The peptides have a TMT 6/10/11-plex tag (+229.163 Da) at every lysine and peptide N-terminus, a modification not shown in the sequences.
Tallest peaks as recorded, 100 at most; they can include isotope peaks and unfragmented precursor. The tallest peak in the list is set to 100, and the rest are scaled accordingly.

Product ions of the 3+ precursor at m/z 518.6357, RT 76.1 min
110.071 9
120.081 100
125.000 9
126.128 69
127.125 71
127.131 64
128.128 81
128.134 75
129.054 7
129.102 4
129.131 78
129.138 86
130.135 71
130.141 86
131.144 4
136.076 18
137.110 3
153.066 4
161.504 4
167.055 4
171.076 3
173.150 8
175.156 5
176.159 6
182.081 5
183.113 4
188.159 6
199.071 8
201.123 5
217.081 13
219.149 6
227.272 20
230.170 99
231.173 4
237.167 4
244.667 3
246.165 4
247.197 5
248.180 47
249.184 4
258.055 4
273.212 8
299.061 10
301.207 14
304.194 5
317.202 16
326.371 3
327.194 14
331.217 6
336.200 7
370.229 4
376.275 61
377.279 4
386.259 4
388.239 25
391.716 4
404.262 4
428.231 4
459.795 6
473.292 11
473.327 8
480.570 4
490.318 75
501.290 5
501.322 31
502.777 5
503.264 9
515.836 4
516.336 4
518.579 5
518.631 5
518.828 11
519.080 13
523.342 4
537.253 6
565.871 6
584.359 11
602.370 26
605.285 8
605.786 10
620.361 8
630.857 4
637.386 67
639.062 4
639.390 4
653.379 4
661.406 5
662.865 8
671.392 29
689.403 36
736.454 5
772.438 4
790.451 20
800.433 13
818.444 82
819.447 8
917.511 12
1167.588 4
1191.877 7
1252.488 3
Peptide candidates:
- ASITSEVFNK, 99%
Monoisotopic mass: 1552.8867 Da
Bond coverage: 9 of 9
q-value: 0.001
Measured neutral mass: 1552.885 Da
Termini: one end was not made by the enzyme
Fragment ions: 120.081 F immonium, 230.170 intact tag, 129.138 reporter ion, 130.141 reporter ion, 818.444 b6, 128.128 reporter ion, 129.131 reporter ion, 490.318 y2, 128.134 reporter ion, 127.125 reporter ion, 130.135 reporter ion, 126.128 reporter ion, 637.386 y3, 127.131 reporter ion, 376.275 y1, 689.403 b5, 501.322 b3, 671.392 b5-H2O, 602.370 b4, 388.239 b2, 790.451 a6, 301.207 b1, 800.433 b6-H2O, 217.081 internal-SE, 917.511 b7, 584.359 b4-H2O, 473.292 y2-NH3, 620.361 y3-NH3, 819.447 b6 iso1, 473.327 a3, 199.071 internal-SE-H2O, 273.212 a1, 736.454 y4, 518.631 precursor³⁺, 201.123 internal-SI, 661.406 a5, 183.113 internal-SI-H2O, 370.229 b2-H2O, 131.144 reporter ion, 377.279 y1 iso1, 231.173 intact tag iso1

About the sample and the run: Organism(s): Homo sapiens. Conditions of this sample: strain: SK-MEL-28; material: melanoma cells. The proteins underwent trypsin digestion. Run on Orbitrap Exploris 480, fragmented with HCD.